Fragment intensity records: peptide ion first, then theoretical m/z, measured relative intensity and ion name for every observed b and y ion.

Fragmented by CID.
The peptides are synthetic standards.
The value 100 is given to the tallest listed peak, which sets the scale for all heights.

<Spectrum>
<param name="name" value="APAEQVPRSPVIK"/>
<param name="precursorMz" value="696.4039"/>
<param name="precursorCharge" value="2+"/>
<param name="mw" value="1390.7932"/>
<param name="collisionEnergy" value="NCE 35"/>
<masses>240.134 260.197 359.265 369.177 398.756 425.233 448.290 456.318 468.749 497.235 512.319 517.275 543.350 566.809 576.840 596.304 612.359 623.351 660.885 796.504 849.458 895.572 936.490 1023.631 1033.542 1132.611 1152.674 1223.711 1245.695</masses>
<heights>5 10 2 7 1 1 2 10 10 14 8 6 9 30 18 28 15 10 42 100 10 25 13 19 1 34 11 9 33</heights>
<ion>"b3" "y2" "y3" "b4" "y7^2+" "b8^2+" "y8^2+" "y4" "b9^2+" "b5" "y9^2+" "b10^2+" "y5" "b11^2+" "y10^2+" "b6" "y11^2+" "b12^2+" "y12^2+" "y7" "b8" "y8" "b9" "y9" "b10" "b11" "y10" "y11" "b12"</ion>
</Spectrum>

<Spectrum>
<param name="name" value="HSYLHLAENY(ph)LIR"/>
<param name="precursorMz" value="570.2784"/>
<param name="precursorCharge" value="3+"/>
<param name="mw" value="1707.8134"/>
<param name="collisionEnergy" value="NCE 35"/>
<masses>175.119 201.147 225.098 251.126 288.203 319.656 322.662 376.198 379.683 388.162 401.287 411.716 444.205 476.238 479.723 501.246 533.259 536.265 604.795 638.305 644.317 654.774 661.337 711.316 742.869 751.389 758.360 767.858 786.385 822.426 887.402 951.468 958.439 1071.523</masses>
<heights>11 9 7 4 12 81 2 69 6 10 13 77 8 43 8 51 37 76 23 62 14 30 7 28 48 11 51 12 50 9 21 3 100 17</heights>
<ion>"y1" "y3^2+" "b2" "b4^2+" "y2" "b5^2+" "y4^2+" "b6^2+" "y5^2+" "b3" "y3" "b7^2+" "y6^2+" "b8^2+" "y7^2+" "b4" "b9^2+" "y8^2+" "y9^2+" "b5" "y4" "b10^2+" "y10^2+" "b11^2+" "y11^2+" "b6" "y5" "b12^2+" "y12^2+" "b7" "y6" "b8" "y7" "y8"</ion>
</Spectrum>

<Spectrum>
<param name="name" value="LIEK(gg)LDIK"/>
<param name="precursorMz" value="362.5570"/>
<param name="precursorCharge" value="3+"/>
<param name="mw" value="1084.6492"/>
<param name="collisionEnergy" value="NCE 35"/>
<masses>147.113 227.175 244.658 260.197 299.682 356.218 375.224 413.737 430.248 470.279 486.790 488.308 598.356 730.446</masses>
<heights>8 43 4 43 9 4 19 15 100 3 82 15 2 1</heights>
<ion>"y1" "b2" "y4^2+" "y2" "b4^2+" "b3" "y3" "b6^2+" "y6^2+" "b7^2+" "y7^2+" "y4" "b4" "y5"</ion>
</Spectrum>

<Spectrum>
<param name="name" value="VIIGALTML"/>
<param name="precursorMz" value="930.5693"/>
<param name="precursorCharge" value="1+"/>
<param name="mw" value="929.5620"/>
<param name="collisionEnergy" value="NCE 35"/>
<masses>326.244 383.265 454.302 567.386 605.333 668.434 718.417 799.475</masses>
<heights>3 2 24 100 34 35 21 5</heights>
<ion>"b3" "b4" "b5" "b6" "y6" "b7" "y7" "b8"</ion>
</Spectrum>

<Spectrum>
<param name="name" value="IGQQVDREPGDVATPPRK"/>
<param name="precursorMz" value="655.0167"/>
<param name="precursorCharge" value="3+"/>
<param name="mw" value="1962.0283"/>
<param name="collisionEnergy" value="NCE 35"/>
<masses>249.163 299.171 303.214 335.206 384.740 400.267 427.230 442.253 463.738 470.764 497.319 512.265 519.291 526.298 540.775 583.812 598.289 598.367 641.325 647.823 661.862 669.404 683.341 719.376 733.865 768.473 797.426 832.939 883.500 896.969 908.969 925.479 926.469 940.521 1037.574 1080.543 1195.570 1294.639</masses>
<heights>2 6 1 1 7 3 3 2 3 3 57 3 22 7 2 4 4 100 10 14 4 45 21 19 16 24 4 21 3 2 4 9 29 3 3 2 8 2</heights>
<ion>"y4^2+" "b3" "y2" "y6^2+" "y7^2+" "y3" "b4" "y8^2+" "b8^2+" "y9^2+" "y4" "b9^2+" "y10^2+" "b5" "b10^2+" "y11^2+" "b11^2+" "y5" "b6" "b12^2+" "y12^2+" "y6" "b13^2+" "y13^2+" "b14^2+" "y7" "b7" "y15^2+" "y8" "y16^2+" "b17^2+" "y17^2+" "b8" "y9" "y10" "b10" "b11" "b12"</ion>
</Spectrum>

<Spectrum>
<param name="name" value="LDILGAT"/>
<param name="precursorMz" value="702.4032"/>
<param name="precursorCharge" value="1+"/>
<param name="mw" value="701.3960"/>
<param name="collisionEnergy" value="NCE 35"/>
<masses>229.118 248.124 342.202 361.208 455.286 474.292 583.345 589.319</masses>
<heights>3 10 100 4 40 9 9 4</heights>
<ion>"b2" "y3" "b3" "y4" "b4" "y5" "b6" "y6"</ion>
</Spectrum>

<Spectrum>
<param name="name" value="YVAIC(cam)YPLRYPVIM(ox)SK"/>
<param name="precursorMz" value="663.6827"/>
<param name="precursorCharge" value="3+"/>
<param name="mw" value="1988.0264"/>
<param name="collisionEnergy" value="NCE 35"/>
<masses>263.139 334.176 447.260 607.291 610.347 650.331 690.385 691.879 771.894 828.436 863.955 913.489</masses>
<heights>5 3 1 1 2 2 1 4 18 13 100 2</heights>
<ion>"b2" "b3" "b4" "b5" "y10^2+" "b10^2+" "y6" "y11^2+" "y12^2+" "y13^2+" "y14^2+" "y15^2+"</ion>
</Spectrum>

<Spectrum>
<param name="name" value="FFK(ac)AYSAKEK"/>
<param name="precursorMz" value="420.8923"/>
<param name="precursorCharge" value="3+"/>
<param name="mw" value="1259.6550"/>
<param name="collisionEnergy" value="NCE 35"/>
<masses>147.113 281.663 295.144 363.195 393.695 398.714 404.250 465.250 475.287 483.766 536.287 557.301 557.782 562.320 699.350 725.383 796.420</masses>
<heights>1 4 8 3 1 13 2 6 9 100 7 25 28 9 2 4 2</heights>
<ion>"y1" "y5^2+" "b2" "y6^2+" "b6^2+" "y7^2+" "y3" "b3" "y4" "y8^2+" "b4" "y9^2+" "b9^2+" "y5" "b5" "y6" "y7"</ion>
</Spectrum>

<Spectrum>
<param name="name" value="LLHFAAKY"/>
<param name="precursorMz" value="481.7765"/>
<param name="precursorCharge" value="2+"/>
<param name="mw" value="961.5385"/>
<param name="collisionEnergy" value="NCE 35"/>
<masses>182.081 227.175 300.163 310.176 364.234 368.692 381.213 391.240 425.235 452.250 511.303 582.340 599.319 653.377 736.378 781.472 849.462</masses>
<heights>14 4 1 5 18 100 19 23 8 13 4 6 23 26 21 15 2</heights>
<ion>"y1" "b2" "y5^2+" "y2" "b3" "y6^2+" "y3" "b7^2+" "y7^2+" "y4" "b4" "b5" "y5" "b6" "y6" "b7" "y7"</ion>
</Spectrum>

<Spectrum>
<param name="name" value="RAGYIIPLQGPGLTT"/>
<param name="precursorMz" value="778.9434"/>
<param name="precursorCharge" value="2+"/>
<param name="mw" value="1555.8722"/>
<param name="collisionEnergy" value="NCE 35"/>
<masses>448.230 488.271 545.293 561.314 612.348 668.890 673.352 674.398 719.414 883.488 884.535 996.572 1012.594 1069.615 1109.656 1223.690 1336.774</masses>
<heights>1 6 16 9 14 40 7 100 49 83 40 9 33 12 1 2 5</heights>
<ion>"b4" "y5" "y6" "b5" "b12^2+" "b13^2+" "y7" "b6" "b14^2+" "y9" "b8" "y10" "b9" "b10" "y11" "b12" "b13"</ion>
</Spectrum>

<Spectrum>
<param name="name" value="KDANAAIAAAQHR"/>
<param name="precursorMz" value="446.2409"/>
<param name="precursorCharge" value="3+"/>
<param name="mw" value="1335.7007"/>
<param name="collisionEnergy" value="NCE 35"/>
<masses>156.593 175.119 220.622 244.129 256.140 286.145 291.659 312.178 327.178 342.687 378.206 383.720 413.725 419.238 429.209 440.236 454.757 500.246 511.274 513.272 547.297 571.283 582.311 604.810 653.348 684.367 755.405 766.432 826.442 837.469 897.479 1025.537</masses>
<heights>1 10 2 1 15 7 33 18 63 14 27 24 10 6 2 33 3 14 73 3 35 61 100 98 80 45 21 14 7 3 2 2</heights>
<ion>"y2^2+" "y1" "y3^2+" "b2" "y4^2+" "b6^2+" "y5^2+" "y2" "y6^2+" "b7^2+" "b8^2+" "y7^2+" "b9^2+" "y8^2+" "b4" "y3" "y9^2+" "b5" "y4" "b11^2+" "y11^2+" "b6" "y5" "y12^2+" "y6" "b7" "b8" "y7" "b9" "y8" "b10" "b11"</ion>
</Spectrum>